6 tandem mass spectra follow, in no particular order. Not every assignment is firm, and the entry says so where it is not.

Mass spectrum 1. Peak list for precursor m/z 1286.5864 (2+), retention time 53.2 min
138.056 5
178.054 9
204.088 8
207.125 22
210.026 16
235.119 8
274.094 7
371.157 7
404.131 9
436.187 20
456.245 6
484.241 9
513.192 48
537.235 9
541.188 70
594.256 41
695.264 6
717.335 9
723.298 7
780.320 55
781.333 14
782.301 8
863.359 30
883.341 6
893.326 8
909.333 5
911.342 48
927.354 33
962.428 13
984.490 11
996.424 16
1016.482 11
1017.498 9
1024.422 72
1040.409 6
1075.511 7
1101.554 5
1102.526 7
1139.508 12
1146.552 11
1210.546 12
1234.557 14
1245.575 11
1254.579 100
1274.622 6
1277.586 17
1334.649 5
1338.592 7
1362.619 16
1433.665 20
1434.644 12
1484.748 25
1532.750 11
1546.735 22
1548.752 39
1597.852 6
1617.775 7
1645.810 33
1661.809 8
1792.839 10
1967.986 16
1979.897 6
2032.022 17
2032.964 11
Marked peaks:
mz,ion
1254.579,precursor-64(2+)
1024.422,b9
541.188,b4
780.320,y7
513.192,a4
911.342,b8
594.256,y5
1548.752,y14
927.354,y8
1645.810,b15
863.359,y8-64
1484.748,y14-64
1546.735,b14
207.125,internal PH-28
436.187,y3
1433.665,b13
1277.586,precursor-18(2+)
996.424,a9
1967.986,y19-64
1362.619,b12
1234.557,b11
962.428,y9-64
1210.546,y11
1434.644,y13-17
1139.508,y10
984.490,y19-64(2+)
1016.482,y19(2+)
1146.552,y11-64
1792.839,b16
484.241,internal PGSEL
404.131,b3
717.335,b13(2+)
537.235,y4
782.301,b7
1661.809,y15
893.326,b8-18
235.119,internal PH
723.298,y6
371.157,internal PGSE
1338.592,y12
1075.511,y10-64
695.264,b6
883.341,a8
Candidate: C(+39.99)YPHPGSELPLQALVM(+15.99)GEGTC(+57.02)EK [leaning, 70%]

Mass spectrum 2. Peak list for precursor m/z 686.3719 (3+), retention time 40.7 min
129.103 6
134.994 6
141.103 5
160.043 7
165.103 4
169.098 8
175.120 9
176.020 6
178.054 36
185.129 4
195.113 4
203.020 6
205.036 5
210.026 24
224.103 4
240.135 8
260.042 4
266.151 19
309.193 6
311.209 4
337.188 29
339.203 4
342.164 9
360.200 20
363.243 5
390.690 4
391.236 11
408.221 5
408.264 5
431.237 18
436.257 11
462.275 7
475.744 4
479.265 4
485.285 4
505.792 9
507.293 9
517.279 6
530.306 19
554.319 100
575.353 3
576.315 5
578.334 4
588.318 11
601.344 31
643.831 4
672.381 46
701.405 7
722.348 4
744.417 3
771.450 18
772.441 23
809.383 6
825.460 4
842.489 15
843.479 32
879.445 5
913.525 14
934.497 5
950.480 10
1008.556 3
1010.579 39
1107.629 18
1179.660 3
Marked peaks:
mz,ion
554.319,y13(2+)
672.381,y8
1010.579,y12
601.344,y7
337.188,internal APPA
360.200,y4
530.306,y6
266.151,internal APP
431.237,y5
771.450,y9
1107.629,y13
842.489,y10
913.525,y11
436.257,internal PPAAV
950.480,b10
505.792,y12(2+)
175.120,y1
507.293,internal PPAAVA
240.135,internal PAA
169.098,internal AP
462.275,internal PVAPP
141.103,internal AP-28
879.445,b9
339.203,internal PAAV
195.113,internal PP
825.460,y10-17
185.129,b2
744.417,y17(2+)
Candidate: LAAC(+57.02)GPP(+15.99)PVAPPAAVAAVAGGAR [tentative, 40%]; or LAAC(+57.02)GPPP(+15.99)VAPPAAVAAVAGGAR [doubtful, 20%]; or LAAC(+57.02)GP(+15.99)PPVAPPAAVAAVAGGAR [doubtful, 10%]
The doubt is over which residue is modified.

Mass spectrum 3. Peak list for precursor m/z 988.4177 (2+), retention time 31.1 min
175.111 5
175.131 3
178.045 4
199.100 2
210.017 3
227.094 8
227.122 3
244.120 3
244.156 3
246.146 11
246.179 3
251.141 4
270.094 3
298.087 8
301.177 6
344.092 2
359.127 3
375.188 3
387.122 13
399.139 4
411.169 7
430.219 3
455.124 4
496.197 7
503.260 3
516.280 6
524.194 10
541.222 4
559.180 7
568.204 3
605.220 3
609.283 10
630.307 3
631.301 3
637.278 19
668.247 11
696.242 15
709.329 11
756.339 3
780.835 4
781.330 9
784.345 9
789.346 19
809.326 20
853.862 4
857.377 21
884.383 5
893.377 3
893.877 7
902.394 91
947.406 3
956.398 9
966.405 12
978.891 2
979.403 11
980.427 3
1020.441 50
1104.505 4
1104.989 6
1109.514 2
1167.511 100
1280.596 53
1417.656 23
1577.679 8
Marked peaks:
mz,ion
1167.511,y9
902.394,y14(2+)
1280.596,y10
1020.441,y8
1417.656,y11
857.377,y7
809.326,b7
789.346,y12(2+)
637.278,internal PEC(+57.02)HL
696.242,b6
668.247,a6
709.329,y11(2+)
524.194,internal PEC(+57.02)H
784.345,internal PEC(+57.02)HLF
956.398,b8
781.330,a7
1577.679,y12
893.877,y14-17(2+)
559.180,b5
780.835,y12-17(2+)
853.862,y13(2+)
503.260,y4
Candidate: GDPEC(+57.02)HLFYN(-17.03)EQQEAR [tentative, 45%]; or GDPEC(+57.02)HLFYNEQ(-17.03)QEAR [doubtful, 25%]
The doubt is over which residue is modified.

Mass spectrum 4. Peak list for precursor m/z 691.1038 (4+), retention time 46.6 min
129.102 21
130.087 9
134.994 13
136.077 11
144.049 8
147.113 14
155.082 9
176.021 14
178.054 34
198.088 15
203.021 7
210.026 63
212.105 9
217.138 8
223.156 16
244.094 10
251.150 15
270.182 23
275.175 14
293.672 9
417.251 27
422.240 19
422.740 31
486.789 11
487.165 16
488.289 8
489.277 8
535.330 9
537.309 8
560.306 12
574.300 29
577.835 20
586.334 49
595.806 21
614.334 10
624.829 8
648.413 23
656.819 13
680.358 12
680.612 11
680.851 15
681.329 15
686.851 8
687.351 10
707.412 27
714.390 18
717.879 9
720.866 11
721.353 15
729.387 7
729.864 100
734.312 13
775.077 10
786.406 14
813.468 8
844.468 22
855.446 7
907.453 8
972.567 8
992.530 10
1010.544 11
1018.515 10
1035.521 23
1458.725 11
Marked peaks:
mz,ion
729.864,y12(2+)
422.740,y7(2+)
707.412,y6
1035.521,b9-18
844.468,y7
595.806,b10(2+)
129.102,y1-18
487.165,internal PNC(+57.02)D
681.329,y11(2+)
721.353,y12-17(2+)
198.088,b2
786.406,y13(2+)
147.113,y1
486.789,y8(2+)
136.077,imm Y
720.866,y12-18(2+)
1458.725,y12
130.087,y1-17
686.851,precursor-17(4+)
972.567,y8
537.309,y4
855.446,y21(3+)
Candidate: (+43.01)-GPLEHLYSLHIPNC(+57.02)DKHGLYNLK [doubtful, 25%]

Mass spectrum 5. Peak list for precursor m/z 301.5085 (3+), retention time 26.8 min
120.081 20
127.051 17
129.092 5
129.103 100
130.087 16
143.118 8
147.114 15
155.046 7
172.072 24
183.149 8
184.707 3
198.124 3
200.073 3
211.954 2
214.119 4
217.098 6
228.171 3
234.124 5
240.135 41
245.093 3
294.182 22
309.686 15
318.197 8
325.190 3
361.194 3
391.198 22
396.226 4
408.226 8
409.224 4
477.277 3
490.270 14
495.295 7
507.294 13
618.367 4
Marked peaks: no ion series assigned
Candidate: unknown

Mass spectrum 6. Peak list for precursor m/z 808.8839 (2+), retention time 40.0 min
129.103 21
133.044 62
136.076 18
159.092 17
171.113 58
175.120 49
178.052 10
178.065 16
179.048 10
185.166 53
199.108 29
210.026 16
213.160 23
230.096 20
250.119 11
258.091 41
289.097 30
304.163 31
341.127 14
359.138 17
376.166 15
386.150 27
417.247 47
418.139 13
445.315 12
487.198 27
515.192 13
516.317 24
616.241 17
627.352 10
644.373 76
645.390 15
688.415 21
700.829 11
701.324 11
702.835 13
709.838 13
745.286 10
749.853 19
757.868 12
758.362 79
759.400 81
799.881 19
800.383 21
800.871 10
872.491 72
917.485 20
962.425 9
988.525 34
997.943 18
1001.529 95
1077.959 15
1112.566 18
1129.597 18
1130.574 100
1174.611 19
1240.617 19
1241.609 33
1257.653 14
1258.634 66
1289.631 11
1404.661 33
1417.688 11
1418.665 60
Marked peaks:
mz,ion
1130.574,y9
1001.529,y8
759.400,y6
758.362,y12(2+)
644.373,y5
872.491,y7
1258.634,y10
133.044,imm C(cam)
1418.665,y11
171.113,a2
185.166,internal VL-28
175.120,y1
417.247,y3
258.091,internal PC(+57.02)
1241.609,y10-17
304.163,y2
289.097,internal C(+57.02)Q
199.108,b2
386.150,internal PC(+57.02)Q
487.198,b4
516.317,y4
213.160,internal VL
800.383,precursor-18(2+)+i
230.096,internal PC(+57.02)-28
749.853,y12-17(2+)
799.881,precursor-18(2+)
1240.617,y10-18
1112.566,y9-18
359.138,b3
616.241,b5
341.127,b3-18
709.838,y11(2+)
418.139,internal C(+57.02)QQ(+0.98)
515.192,internal PC(+57.02)QQ(+0.98)
701.324,y11-17(2+)
700.829,y11-18(2+)
745.286,b6
627.352,y5-17
Candidate: TPC(+57.02)QQ(+0.98)ELDQVLER [confident, 98%]

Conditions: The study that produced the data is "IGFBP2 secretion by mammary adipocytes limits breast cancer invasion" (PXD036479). Biological source: Homo sapiens. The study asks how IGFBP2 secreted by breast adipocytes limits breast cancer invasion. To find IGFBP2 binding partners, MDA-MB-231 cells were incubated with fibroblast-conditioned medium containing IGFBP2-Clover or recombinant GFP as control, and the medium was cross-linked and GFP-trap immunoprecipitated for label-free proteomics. Experimental condition: material: conditioned medium; extract: GFP-trap immunoprecipitation after DTBP cross-linking. Digestion protease: trypsin. MS/MS on Q Exactive HF, fragmentation by HCD.